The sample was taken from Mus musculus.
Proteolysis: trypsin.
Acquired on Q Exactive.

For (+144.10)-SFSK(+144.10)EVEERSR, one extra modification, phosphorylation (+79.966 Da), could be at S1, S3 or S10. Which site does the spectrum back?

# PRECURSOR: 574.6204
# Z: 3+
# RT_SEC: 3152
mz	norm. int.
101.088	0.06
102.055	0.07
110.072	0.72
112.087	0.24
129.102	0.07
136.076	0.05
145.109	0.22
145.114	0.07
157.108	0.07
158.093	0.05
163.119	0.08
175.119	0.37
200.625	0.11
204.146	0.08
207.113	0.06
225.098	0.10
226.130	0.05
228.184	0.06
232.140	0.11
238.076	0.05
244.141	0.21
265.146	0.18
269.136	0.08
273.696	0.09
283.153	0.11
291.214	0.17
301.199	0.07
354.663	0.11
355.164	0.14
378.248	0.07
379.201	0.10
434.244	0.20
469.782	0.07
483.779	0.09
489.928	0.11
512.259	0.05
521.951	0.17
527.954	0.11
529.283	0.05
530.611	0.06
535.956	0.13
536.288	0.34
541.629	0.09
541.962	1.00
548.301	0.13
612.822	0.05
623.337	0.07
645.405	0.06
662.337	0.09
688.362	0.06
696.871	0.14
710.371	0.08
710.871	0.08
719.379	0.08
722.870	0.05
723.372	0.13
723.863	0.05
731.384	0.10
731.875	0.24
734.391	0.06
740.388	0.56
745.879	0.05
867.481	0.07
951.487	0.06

Fits S10, not S3: b5(2+) at 434.244, b6(2+) at 483.779 and b7(2+) at 548.301. Ion(s) b1 at 232.140, b5(2+) at 434.244 and b7(2+) at 548.301: match for S10, no match for S1. The modified site is S10, giving (+144.10)-SFSK(+144.10)EVEERS(+79.97)R.

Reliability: very high
Fragment matches: immonium E (102.06); immonium R-NH3 (112.09); tag ion (145.11); y1-H2O (157.11); y1-NH3 (158.09); y1 (175.12); y3-H3PO4(2+) (200.63); a1 (204.15); b1 (232.14); y2-H3PO4 (244.14); y4-H3PO4(2+) (265.15); y6-H3PO4(2+) (379.20); b5(2+) (434.24); b6(2+) (483.78); y4-H3PO4 (529.28); p-H3PO4(3+) (541.96); b7(2+) (548.30); b8(2+) (612.82); y9-H3PO4(2+) (623.34); y10-H3PO4(2+) (696.87); b5 (867.48)